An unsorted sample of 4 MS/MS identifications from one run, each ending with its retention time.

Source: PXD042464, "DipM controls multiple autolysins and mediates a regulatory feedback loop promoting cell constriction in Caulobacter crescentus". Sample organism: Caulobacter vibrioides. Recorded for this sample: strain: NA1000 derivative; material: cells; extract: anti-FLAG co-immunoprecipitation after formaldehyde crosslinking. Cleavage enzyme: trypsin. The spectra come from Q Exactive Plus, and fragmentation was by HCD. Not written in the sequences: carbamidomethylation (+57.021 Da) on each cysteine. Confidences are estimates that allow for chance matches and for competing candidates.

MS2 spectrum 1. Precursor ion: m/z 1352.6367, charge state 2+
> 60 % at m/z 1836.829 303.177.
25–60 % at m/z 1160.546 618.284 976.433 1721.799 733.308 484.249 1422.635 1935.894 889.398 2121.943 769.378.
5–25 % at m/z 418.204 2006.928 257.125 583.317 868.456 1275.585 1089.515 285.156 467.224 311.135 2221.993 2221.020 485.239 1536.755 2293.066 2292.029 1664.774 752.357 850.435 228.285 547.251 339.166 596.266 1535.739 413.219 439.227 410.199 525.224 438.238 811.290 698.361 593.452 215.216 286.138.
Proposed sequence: GVQQAVDAVN(deam)GEIFDALSGVDAEDQR
Confidence in the match: 0.99
Fragment annotation: 257.125 = internal-QQ, 285.156 = b3, 286.138 = internal-AVD, 303.177 = y2, 413.219 = b4, 418.204 = y3, 467.224 = b5-17, 484.249 = b5, 547.251 = y4, 583.317 = b6, 618.284 = y5, 698.361 = b7, 733.308 = y6, 752.357 = b8-17, 769.378 = b8, 850.435 = b9-18, 868.456 = b9, 889.398 = y8, 976.433 = y9, 1089.515 = y10, 1160.546 = y11, 1275.585 = y12, 1422.635 = y13, 1535.739 = y14, 1536.755 = y14 M+1, 1664.774 = y15, 1721.799 = y16, 1836.829 = y17, 1935.894 = y18, 2006.928 = y19, 2121.943 = y20, 2221.020 = y21, 2292.029 = y22
tR = 64.0 min

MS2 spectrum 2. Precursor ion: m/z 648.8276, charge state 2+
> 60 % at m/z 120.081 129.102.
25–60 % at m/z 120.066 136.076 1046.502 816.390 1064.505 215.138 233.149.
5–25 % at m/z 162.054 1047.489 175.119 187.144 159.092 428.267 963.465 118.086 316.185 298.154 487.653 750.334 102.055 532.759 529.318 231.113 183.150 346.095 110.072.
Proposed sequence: KWLTDGDFTLT
Confidence in the match: 0.99
Fragment annotation: 102.055 = y1-18, 120.066 = y1, 120.081 = imm F, 159.092 = imm W, 215.138 = y2-18, 233.149 = y2, 298.154 = b2-17, 316.185 = y3-18, 428.267 = b3, 529.318 = b4, 532.759 = b9^2, 750.334 = y7-18, 816.390 = b7, 963.465 = b8, 1046.502 = b9-18, 1047.489 = b9-17, 1064.505 = b9
tR = 51.8 min

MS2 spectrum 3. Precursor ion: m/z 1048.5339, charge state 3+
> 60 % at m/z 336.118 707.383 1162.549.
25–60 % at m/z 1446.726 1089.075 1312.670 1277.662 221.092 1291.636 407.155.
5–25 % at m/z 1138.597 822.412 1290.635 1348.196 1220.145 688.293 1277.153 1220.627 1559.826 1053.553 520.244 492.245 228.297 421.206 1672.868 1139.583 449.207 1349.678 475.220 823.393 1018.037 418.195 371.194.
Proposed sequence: GYDIAANYVAAQYALLGVKPAGDN(deam)GSFLQR
Confidence in the match: 0.99
Fragment annotation: 221.092 = b2, 336.118 = b3, 371.194 = internal-DIAA, 407.155 = internal-N(deam)GSF, 421.206 = a4, 449.207 = b4, 492.245 = a5, 520.244 = b5, 688.293 = b7-17, 707.383 = y6, 822.412 = y7, 1018.037 = y19^2, 1053.553 = y20^2, 1089.075 = y21^2, 1138.597 = y22^2, 1162.549 = y11, 1220.145 = y23^2, 1277.153 = y24^2, 1277.662 = y24^2 M+1, 1290.635 = y12, 1291.636 = y12 M+1, 1312.670 = y25^2, 1348.196 = y26^2, 1446.726 = y14, 1559.826 = y15
tR = 67.5 min

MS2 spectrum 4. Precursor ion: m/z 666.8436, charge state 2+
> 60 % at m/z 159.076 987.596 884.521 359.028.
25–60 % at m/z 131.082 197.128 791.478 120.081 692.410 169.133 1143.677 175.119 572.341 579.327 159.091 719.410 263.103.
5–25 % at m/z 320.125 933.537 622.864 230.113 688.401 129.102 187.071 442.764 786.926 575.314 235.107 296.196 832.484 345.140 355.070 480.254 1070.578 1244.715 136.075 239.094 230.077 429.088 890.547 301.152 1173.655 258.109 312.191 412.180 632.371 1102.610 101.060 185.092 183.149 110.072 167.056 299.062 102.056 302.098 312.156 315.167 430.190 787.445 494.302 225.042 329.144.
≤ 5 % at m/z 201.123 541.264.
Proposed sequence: FDGEPVIAEISR
Confidence in the match: 0.99
Fragment annotation: 102.056 = imm E, 120.081 = imm F, 175.119 = y1, 235.107 = a2, 263.103 = b2, 302.098 = internal-DGE, 320.125 = b3, 442.764 = y8^2, 575.314 = y5, 688.401 = y6, 884.521 = y8, 1070.578 = y10
tR = 44.0 min